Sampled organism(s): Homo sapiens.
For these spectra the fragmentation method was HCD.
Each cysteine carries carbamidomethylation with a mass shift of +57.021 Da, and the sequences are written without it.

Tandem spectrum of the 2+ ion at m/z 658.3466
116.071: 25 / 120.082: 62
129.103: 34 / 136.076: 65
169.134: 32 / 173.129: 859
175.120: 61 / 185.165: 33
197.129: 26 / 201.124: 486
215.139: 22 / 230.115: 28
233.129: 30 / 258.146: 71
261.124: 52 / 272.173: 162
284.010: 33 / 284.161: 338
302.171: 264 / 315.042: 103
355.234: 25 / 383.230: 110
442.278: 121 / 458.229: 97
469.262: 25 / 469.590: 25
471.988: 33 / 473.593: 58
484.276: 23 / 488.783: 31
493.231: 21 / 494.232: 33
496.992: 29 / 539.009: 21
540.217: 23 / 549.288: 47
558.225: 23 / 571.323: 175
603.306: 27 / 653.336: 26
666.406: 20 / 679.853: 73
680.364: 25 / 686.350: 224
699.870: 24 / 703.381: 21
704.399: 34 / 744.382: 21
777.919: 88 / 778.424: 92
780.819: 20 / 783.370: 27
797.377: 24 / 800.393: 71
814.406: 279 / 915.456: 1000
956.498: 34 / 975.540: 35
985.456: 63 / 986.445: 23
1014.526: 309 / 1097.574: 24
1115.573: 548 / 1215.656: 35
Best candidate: SITVTQDEGIRP
Posterior probability: 0.99
Modified residues: none | Elemental formula: C55H94N16O21 | Monoisotopic mass: 1314.6779 Da | Error: +0.5 ppm | Backbone bonds with an ion: 9 of 11 | From protein: 3-ketoacyl-CoA thiolase, peroxisomal (ACAA1, P09110) | Location: 239-250 | Measured neutral mass: 1314.679 Da | Order not shown by the fragments: S1-I2, G9-I10
Identified fragments:
- 116.071: y1
- 272.173: y2
- 442.278: y4
- 571.323: y5
- 686.350: y6
- 814.406: y7
- 915.456: y8
- 458.229: y8++
- 1014.526: y9
- 1115.573: y10
- 201.124: b2
- 302.171: b3
- 797.377: y7-NH3
- 1097.574: y10-H2O
- 549.288: y10-H2O++
- 284.161: b3-H2O
- 383.230: b4-H2O
- 484.276: b5-H2O
- 173.129: a2
- 197.129: int. IT-H2O
- 215.139: int. IT
- 230.115: int. TQ